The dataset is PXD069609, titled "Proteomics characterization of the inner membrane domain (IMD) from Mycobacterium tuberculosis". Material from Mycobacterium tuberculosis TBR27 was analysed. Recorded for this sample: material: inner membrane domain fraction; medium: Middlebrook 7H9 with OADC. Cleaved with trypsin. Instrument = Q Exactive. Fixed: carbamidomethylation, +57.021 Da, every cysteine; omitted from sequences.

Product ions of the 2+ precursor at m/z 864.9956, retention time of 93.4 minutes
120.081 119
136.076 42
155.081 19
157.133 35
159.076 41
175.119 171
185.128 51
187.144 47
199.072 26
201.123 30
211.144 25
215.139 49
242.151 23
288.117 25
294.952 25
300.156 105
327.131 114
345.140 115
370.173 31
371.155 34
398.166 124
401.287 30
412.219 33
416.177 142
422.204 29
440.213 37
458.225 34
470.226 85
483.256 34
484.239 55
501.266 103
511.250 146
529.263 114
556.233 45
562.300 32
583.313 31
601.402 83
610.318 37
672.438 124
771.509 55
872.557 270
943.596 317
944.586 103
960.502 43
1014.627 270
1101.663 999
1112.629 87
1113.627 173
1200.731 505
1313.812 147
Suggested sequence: AGTDALVSAATVASLILR (0.99)
Modified residues: none; Molecular formula: C75H133N21O25; Theoretical neutral mass: 1727.9781 Da; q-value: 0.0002; Species: Mycobacterium tuberculosis; Residues the ladder does not order: A1-D4, S14-L15
Identified fragments: [(175.119, "y1"), (401.287, "y3"), (601.402, "y5"), (672.438, "y6"), (771.509, "y7"), (872.557, "y8"), (943.596, "y9"), (1014.627, "y10"), (1101.663, "y11"), (1200.731, "y12"), (1313.812, "y13"), (345.140, "b4"), (416.177, "b5"), (529.263, "b6"), (327.131, "b4-H2O"), (398.166, "b5-H2O"), (511.250, "b6-H2O"), (610.318, "b7-H2O"), (501.266, "a6"), (157.133, "int(AL-CO)"), (159.076, "int(GT)"), (185.128, "int(AL)"), (201.123, "int(TV)"), (288.117, "int(TDA)"), (300.156, "int(DAL)"), (944.586, "y9 13C")]